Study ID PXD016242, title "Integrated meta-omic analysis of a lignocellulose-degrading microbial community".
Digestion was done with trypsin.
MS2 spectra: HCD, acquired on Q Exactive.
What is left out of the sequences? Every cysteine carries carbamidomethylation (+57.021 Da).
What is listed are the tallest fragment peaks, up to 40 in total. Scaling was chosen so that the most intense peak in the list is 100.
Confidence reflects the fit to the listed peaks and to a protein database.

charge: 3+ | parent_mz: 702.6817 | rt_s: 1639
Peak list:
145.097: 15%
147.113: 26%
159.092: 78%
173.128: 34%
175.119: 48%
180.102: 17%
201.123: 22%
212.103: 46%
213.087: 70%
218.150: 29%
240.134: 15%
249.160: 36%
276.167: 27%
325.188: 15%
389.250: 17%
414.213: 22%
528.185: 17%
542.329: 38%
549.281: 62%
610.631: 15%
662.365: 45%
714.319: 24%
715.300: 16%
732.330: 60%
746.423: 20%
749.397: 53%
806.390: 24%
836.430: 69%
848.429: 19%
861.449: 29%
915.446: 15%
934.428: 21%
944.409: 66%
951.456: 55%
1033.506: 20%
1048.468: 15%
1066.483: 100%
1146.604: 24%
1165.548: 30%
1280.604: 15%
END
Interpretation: YLHW(diox)GDLAEKDGFPNIAK (0.35) / anything else (0.65)
Measured neutral mass: 2105.023 Da
Labelled peaks:
y1	147.11
imm(W)	159.09
y2-NH3	201.12
y2	218.15
a2	249.16
PNI internal	325.19
b3	414.21
HW(diox)GD internal	528.19
y5	542.33
y16^3+	610.63
y7	746.42
y8	861.45
y16^2+	915.45